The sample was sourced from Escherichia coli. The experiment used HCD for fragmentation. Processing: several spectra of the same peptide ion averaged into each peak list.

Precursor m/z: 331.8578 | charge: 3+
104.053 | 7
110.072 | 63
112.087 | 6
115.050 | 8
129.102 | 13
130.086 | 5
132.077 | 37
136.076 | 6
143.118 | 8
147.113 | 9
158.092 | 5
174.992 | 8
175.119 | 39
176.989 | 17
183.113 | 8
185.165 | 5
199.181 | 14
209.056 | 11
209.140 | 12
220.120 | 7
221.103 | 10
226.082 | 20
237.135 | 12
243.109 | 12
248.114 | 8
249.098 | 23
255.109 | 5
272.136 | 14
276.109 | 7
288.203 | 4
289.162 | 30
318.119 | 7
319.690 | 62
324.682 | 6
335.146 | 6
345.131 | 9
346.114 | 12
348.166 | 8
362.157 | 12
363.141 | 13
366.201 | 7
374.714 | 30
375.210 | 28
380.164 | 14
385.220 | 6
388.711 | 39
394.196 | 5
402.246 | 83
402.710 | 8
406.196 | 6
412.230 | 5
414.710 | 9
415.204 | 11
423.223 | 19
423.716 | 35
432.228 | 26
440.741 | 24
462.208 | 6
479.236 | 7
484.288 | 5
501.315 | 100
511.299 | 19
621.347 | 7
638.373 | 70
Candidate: INQHVINR (prob. 99%)
Mods: none | Chemical formula: C42H72N16O12 | Intensity explained: 55% | Cleavages seen: 6 of 7
Marked peaks: y1 (175.119) | y2 (289.162) | y3 (402.246) | y4 (501.315) | y5 (638.373) | y5²⁺ (319.690) | y7²⁺ (440.741) | y1-NH3 (158.092) | y2-NH3 (272.136) | y3-NH3 (385.220) | y4-NH3 (484.288) | y5-NH3 (621.347) | y6-NH3²⁺ (375.210) | y7-NH3²⁺ (432.228) | internal HV-CO (209.140) | internal HV (237.135) | internal NQ (243.109) | internal NQH (380.164) | internal NQHV (479.236) | immonium H (110.072) | immonium R-NH3 (112.087)